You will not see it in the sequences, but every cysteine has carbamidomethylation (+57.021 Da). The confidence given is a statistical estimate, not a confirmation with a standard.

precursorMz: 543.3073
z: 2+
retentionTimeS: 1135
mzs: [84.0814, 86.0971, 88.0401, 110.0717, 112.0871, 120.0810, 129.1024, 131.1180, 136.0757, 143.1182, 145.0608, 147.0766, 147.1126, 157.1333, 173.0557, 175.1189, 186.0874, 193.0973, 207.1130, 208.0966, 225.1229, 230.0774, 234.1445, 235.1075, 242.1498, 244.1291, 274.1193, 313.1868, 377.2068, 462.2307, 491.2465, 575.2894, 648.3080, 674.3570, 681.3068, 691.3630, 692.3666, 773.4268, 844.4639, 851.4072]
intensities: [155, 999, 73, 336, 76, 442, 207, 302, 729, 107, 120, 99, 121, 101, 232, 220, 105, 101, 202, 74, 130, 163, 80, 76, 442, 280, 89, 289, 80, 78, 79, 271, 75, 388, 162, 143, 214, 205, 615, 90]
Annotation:
  175.1189 y1 +R
  575.2894 y6
  674.3570 y7 +V
  773.4268 y8 +V
  844.4639 y9 +A
  242.1498 b2 +LQ
  313.1868 b3 +A
  225.1229 b2-NH3
  145.0608 internal-SG
  186.0874 internal-GQ
  244.1291 internal-VSG
  86.0971 immonium L/I
  112.0871 immonium R-NH3
Proposed peptide: LQAVVSGQGAR (confident, 99%)
Molecular formula: C45H80N16O15
Share of listed intensity explained: 47%
Backbone bonds with an ion: 5 of 10
Protein match: Uncharacterized protein (MXAN_0816, Q1DE44)
Protein positions: 353-363
Taxon: Myxococcus xanthus
Precursor neutral mass: 1084.600 Da

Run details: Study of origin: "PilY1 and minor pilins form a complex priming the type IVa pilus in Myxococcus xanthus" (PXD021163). The sample comes from Myxococcus xanthus DK 1622. The protein sample was treated with trypsin for digestion. The experiment used Q Exactive as its mass spectrometer.